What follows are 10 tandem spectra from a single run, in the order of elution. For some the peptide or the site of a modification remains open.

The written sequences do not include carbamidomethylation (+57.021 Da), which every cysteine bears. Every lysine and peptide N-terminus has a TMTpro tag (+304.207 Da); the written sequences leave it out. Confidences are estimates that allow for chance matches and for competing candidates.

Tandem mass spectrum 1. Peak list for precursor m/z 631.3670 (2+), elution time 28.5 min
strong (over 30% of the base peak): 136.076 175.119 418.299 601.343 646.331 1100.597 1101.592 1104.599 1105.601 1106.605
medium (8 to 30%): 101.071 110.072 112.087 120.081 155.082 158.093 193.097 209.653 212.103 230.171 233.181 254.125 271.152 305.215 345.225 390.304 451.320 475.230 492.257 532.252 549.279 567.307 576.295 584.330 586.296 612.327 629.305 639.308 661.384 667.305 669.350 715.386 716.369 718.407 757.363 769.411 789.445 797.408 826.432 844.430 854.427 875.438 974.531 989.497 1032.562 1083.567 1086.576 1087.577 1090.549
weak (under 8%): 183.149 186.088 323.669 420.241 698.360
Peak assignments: y1 at 175.119; y3 at 345.225; y6 at 601.343; y7 at 716.369; y8 at 844.430; b1 at 418.299; b3 at 661.384; b4 at 718.407; b5 at 789.445; b7 at 974.531; y1-NH3 at 158.093; a1 at 390.304; imm(Q) at 101.071; imm(R-NH3) at 112.087; intact tag at 305.215
Assignment: IQN[+0.9840]GAQGIR
Match confidence: moderate
Close rivals: IQ[+0.9840]NGAQGIR, very weak
These differ only in where the modification sits.

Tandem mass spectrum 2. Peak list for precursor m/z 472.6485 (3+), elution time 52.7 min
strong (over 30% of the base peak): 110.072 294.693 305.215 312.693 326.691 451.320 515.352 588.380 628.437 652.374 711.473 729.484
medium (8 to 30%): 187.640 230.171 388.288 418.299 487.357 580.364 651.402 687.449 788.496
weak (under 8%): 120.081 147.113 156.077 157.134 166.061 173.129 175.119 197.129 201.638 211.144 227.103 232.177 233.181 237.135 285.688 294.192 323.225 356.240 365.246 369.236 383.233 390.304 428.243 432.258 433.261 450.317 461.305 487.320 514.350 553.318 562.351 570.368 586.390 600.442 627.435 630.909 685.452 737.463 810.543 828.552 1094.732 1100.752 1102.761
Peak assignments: y1 at 451.320; y2 at 588.380; y2++ at 294.693; y3 at 687.449; y4 at 788.496; b2 at 515.352; b3 at 628.437; b4 at 729.484; b5 at 828.552; y2-H2O at 570.368; b4-H2O at 711.473; b5-H2O at 810.543; a2 at 487.357; a3 at 600.442; VH internal at 237.135; imm(H) at 110.072; intact tag at 305.215
Assignment: PIITVHK
Match confidence: very strong

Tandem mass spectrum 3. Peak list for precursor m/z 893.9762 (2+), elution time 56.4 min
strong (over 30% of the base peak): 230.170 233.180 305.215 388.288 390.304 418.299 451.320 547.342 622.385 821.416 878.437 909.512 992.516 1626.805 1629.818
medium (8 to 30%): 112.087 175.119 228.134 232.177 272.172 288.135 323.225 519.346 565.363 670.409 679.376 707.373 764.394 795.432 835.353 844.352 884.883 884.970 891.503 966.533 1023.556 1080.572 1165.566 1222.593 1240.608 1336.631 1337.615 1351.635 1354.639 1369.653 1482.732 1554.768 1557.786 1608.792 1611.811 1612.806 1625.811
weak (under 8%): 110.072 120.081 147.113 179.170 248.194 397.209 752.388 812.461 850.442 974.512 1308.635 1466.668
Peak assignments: y1 at 451.320; y2 at 565.363; y3 at 622.385; y4 at 812.461; y5 at 909.512; y6 at 966.533; y7 at 1023.556; y8 at 1080.572; y9 at 1240.608; y10 at 1369.653; b1 at 418.299; b2 at 547.342; b3 at 707.373; b4 at 764.394; b5 at 821.416; b6 at 878.437; b8 at 1165.566; b9 at 1222.593; b10 at 1336.631; y4-NH3 at 795.432; y10-H2O at 1351.635; a1 at 390.304; a2 at 519.346; a3 at 679.376; a6 at 850.442; a10 at 1308.635; p-H2O++ at 884.970; PW[+3.9949] internal at 288.135; intact tag at 305.215
Assignment: LECGGGPW[+3.9949]GNK
Match confidence: strong

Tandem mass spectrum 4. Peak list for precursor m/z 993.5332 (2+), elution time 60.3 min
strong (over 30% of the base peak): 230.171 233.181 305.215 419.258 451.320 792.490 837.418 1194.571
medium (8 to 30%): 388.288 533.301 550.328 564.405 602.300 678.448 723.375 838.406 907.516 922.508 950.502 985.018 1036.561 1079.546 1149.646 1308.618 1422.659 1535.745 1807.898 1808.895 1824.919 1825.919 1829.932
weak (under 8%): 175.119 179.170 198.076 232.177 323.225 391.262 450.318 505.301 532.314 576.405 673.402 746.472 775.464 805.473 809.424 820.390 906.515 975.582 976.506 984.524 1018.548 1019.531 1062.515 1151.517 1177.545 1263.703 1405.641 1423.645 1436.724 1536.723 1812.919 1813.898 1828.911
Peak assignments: y1 at 451.320; y2 at 564.405; y3 at 678.448; y4 at 792.490; y5 at 907.516; y6 at 1036.561; y7 at 1149.646; b1 at 419.258; b2 at 533.301; b3 at 723.375; b4 at 837.418; b5 at 950.502; b6 at 1079.546; b7 at 1194.571; b8 at 1308.618; b9 at 1422.659; b10 at 1535.745; y4-NH3 at 775.464; y6-H2O at 1018.548; y6-NH3 at 1019.531; y9-NH3 at 1436.724; b4-NH3 at 820.390; b6-NH3 at 1062.515; b7-NH3 at 1177.545; b9-NH3 at 1405.641; a1 at 391.262; a2 at 505.301; a4 at 809.424; a5 at 922.508; p-H2O++ at 984.524; p-NH3++ at 985.018; intact tag at 305.215
Assignment: NNW[+3.9949]NIEDNNIK
Match confidence: strong

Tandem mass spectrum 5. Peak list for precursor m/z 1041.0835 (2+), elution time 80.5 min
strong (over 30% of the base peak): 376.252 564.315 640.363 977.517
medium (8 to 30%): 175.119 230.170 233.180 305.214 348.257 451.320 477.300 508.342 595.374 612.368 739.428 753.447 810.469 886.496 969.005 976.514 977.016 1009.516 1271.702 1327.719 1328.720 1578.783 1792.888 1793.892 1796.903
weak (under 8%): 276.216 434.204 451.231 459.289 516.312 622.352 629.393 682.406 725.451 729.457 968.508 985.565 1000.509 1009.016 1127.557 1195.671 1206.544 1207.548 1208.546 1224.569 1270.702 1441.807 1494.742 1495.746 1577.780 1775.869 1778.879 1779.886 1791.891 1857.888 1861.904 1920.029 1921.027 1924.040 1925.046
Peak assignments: y1 at 451.320; y2 at 508.342; y3 at 595.374; y4 at 682.406; y5 at 739.428; y6 at 886.496; y7 at 985.565; y10 at 1270.702; y11 at 1327.719; b1 at 376.252; b2 at 477.300; b3 at 640.363; b4 at 753.447; b5 at 810.469; b2-H2O at 459.289; b3-H2O at 622.352; a1 at 348.257; a3 at 612.368; a4 at 725.451; intact tag at 305.214; y10 M+1 at 1271.702; y11 M+1 at 1328.720
Assignment: ATYIGPSTVFGSSGK selected as M+1
Match confidence: very strong

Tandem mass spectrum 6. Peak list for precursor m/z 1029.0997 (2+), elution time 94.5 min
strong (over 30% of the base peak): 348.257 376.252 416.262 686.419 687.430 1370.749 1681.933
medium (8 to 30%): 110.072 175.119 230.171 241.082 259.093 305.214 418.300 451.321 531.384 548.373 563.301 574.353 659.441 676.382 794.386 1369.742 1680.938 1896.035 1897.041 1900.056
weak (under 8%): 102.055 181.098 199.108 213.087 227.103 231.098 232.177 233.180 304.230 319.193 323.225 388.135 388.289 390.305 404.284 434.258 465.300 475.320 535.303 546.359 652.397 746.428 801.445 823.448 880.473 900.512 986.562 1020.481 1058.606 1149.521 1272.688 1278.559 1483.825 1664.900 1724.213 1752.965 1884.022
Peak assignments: y1 at 175.119; y4 at 416.262; y9 at 986.562; y13 at 1272.688; y14 at 1369.742; y17 at 1680.938; b1 at 376.252; b3 at 574.353; b4 at 687.430; a1 at 348.257; a3 at 546.359; a4 at 659.441; intact tag at 305.214; y14 M+1 at 1370.749; y17 M+1 at 1681.933
Assignment: APTLPGSAATLQLDGLAR selected as M+1
Match confidence: moderate

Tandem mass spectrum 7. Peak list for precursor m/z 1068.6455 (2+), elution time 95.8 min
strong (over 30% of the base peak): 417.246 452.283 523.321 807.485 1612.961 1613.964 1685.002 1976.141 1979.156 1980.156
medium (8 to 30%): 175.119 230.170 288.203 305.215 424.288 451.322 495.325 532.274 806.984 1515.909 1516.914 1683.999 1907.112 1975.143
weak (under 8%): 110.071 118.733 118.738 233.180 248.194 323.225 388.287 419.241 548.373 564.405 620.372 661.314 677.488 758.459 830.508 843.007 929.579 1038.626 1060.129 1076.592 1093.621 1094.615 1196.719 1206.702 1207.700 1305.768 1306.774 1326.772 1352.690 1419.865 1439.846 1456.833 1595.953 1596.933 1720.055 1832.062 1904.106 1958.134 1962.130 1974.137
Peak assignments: y1 at 175.119; y2 at 288.203; y3 at 417.246; y4 at 532.274; y5 at 661.314; y6 at 1093.621; y7 at 1206.702; y8 at 1305.768; y10 at 1515.909; y10++ at 758.459; y11 at 1612.961; y11++ at 806.984; y12 at 1683.999; b1 at 452.283; b2 at 523.321; b3 at 620.372; b5 at 830.508; b6 at 929.579; y6-NH3 at 1076.592; a1 at 424.288; a2 at 495.325; intact tag at 305.215; y11++ M+1 at 807.485; y6 M+1 at 1094.615; y7 M+1 at 1207.700; y8 M+1 at 1306.774; y10 M+1 at 1516.914; y11 M+1 at 1613.964; y12 M+1 at 1685.002
Assignment: FAPPLVIKEDELR selected as M+1
Match confidence: very strong

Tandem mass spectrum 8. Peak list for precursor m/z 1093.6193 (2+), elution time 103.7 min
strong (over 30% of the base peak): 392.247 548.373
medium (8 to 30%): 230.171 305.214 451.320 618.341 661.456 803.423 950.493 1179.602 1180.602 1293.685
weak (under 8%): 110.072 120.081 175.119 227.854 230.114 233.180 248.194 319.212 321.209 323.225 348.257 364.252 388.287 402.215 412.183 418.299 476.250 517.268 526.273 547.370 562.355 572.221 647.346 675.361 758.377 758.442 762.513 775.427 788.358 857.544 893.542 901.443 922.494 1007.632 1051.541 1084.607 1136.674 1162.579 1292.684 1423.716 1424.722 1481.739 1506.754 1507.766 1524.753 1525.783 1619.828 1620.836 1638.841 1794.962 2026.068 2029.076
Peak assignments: y1 at 451.320; y2 at 548.373; y3 at 661.456; y4 at 762.513; y5 at 893.542; b1 at 392.247; b3 at 618.341; b4 at 675.361; b5 at 803.423; b6 at 950.493; b7 at 1051.541; b8 at 1179.602; b9 at 1292.684; b10 at 1423.716; b11 at 1524.753; b8-NH3 at 1162.579; b11-H2O at 1506.754; b12-H2O at 1619.828; b12-NH3 at 1620.836; a1 at 364.252; a5 at 775.427; a6 at 922.494; p-NH3++ at 1084.607; TQ internal at 230.114; PEGQ internal at 412.183; imm(F) at 120.081; intact tag at 305.214; b8 M+1 at 1180.602; b9 M+1 at 1293.685; b10 M+1 at 1424.722; b11-H2O M+1 at 1507.766
Assignment: SPEGQFTQLMTLPK selected as M+1
Match confidence: very strong

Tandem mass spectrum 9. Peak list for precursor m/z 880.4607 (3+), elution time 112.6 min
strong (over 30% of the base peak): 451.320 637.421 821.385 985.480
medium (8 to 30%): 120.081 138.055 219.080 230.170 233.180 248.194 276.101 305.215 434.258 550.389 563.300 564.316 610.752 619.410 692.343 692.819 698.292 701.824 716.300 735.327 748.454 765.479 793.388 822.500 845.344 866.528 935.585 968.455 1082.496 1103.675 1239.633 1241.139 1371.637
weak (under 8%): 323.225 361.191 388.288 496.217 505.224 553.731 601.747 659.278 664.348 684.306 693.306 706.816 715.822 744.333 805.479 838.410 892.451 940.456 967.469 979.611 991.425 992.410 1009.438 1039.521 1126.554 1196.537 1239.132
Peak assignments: y1 at 451.320; y2 at 550.389; y3 at 637.421; y4 at 765.479; y5 at 866.528; y6 at 979.611; b1 at 434.258; b2 at 563.300; b3 at 692.343; b4 at 845.344; b5 at 992.410; y3-H2O at 619.410; y4-NH3 at 748.454; a3 at 664.348; imm(F) at 120.081; intact tag at 305.215
Assignment: EEEEFNTGPLSVLTQSVK with an aluminium ion in place of three protons (+23.958 Da) (unlocalised)
Match confidence: strong

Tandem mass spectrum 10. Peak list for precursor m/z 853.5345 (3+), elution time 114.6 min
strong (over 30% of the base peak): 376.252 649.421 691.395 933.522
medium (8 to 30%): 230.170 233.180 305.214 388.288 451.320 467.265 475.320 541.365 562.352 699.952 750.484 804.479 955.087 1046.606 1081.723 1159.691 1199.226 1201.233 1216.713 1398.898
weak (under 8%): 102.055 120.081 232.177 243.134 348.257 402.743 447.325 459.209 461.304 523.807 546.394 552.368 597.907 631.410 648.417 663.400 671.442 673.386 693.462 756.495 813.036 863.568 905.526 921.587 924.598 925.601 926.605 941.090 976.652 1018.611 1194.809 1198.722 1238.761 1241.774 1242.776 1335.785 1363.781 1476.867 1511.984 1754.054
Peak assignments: y1 at 451.320; y2 at 552.368; y3 at 649.421; y4 at 1081.723; y4++ at 541.365; y5 at 1194.809; y5++ at 597.907; y6++ at 671.442; y7 at 1398.898; y7++ at 699.952; y8 at 1511.984; y8++ at 756.495; y9++ at 813.036; b1 at 376.252; b2 at 475.320; b3 at 562.352; b4 at 691.395; b5 at 804.479; b6 at 933.522; b7 at 1046.606; b8 at 1159.691; b9 at 1216.713; b10 at 1363.781; b11 at 1476.867; b12++ at 955.087; y3-H2O at 631.410; b4-H2O at 673.386; a1 at 348.257; a2 at 447.325; a4 at 663.400; a6 at 905.526; a7 at 1018.611; a10 at 1335.785; EL internal at 243.134; SELE internal at 459.209; IK internal at 546.394; FIK internal at 693.462; GFIK internal at 750.484; imm(E) at 102.055; imm(F) at 120.081; intact tag at 305.214
Assignment: AVSELELLGFIKPTK selected as M+1
Match confidence: very strong

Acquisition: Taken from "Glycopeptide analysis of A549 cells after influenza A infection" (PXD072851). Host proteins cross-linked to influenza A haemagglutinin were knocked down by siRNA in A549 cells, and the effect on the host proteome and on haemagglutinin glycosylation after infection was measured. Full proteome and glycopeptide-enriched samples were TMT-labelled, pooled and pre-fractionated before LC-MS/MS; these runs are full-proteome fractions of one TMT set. Conditions of this sample: organism: Homo sapiens; influenza A virus; strain: A549; material: cells; fraction: F13. Digest: trypsin. Method used for fragmentation: HCD.